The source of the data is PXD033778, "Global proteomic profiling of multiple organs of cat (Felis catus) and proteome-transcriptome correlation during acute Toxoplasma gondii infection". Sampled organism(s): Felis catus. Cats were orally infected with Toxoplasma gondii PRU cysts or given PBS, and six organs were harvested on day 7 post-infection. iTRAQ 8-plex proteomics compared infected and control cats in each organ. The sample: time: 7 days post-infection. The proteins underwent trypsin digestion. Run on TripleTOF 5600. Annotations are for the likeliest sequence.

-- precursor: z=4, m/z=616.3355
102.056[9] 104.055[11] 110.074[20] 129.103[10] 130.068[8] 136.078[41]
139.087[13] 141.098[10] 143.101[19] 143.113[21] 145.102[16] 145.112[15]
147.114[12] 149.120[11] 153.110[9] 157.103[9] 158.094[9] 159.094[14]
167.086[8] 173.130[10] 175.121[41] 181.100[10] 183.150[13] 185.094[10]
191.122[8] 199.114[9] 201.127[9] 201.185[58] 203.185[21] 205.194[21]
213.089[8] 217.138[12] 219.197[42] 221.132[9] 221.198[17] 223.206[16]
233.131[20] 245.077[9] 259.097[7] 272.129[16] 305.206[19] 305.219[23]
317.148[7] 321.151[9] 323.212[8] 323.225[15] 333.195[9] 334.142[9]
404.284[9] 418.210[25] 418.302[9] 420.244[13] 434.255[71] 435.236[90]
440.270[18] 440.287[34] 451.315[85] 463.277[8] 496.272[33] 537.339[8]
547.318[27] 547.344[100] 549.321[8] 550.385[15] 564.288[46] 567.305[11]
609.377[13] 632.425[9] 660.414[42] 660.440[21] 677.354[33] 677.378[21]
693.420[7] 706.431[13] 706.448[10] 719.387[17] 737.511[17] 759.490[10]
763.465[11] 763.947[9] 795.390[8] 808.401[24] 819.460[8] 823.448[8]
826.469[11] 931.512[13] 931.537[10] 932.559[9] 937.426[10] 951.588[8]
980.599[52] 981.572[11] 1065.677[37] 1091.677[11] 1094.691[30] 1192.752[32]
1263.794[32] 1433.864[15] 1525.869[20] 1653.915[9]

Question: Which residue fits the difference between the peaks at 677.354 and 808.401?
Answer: Between the peaks lies a gap of 131.047, matching methionine (M), for which the residue mass is 131.040.

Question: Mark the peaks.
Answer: 547.344 -> b(4)++ | 435.236 -> y(3) | 980.599 -> b(3) | 564.288 -> y(4) | 136.078 -> imm Y | 175.121 -> y(1) | 677.354 -> y(5) | 1263.794 -> b(6) | 1192.752 -> b(5) | 418.210 -> y(3)-NH3 | 808.401 -> y(6) | 1525.869 -> b(8) | 737.511 -> b(1) | 104.055 -> imm M | 321.151 -> y(2)-NH3 | 158.094 -> y(1)-NH3 | 102.056 -> imm E | 334.142 -> AFD internal | 819.460 -> b(9)-NH3++

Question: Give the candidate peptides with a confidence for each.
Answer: [iTRAQ8plex]-K[iTRAQ8plex]ENIVAFDEMIEPYR
How sure: 99%
Not ruled out: none

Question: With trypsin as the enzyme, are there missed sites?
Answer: 1, on the C-terminal side of K1.

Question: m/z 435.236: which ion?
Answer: The signal at m/z 435.236 is annotated y(3): the last 3 residues (PYR), charge 1+.

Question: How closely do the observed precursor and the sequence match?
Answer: Since the calculated m/z is 616.3357, the error works out to -0.3 ppm.

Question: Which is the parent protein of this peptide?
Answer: Solute carrier family 12 member 2 (SLC12A2, A0ABI7YV03), residues 1090 to 1104.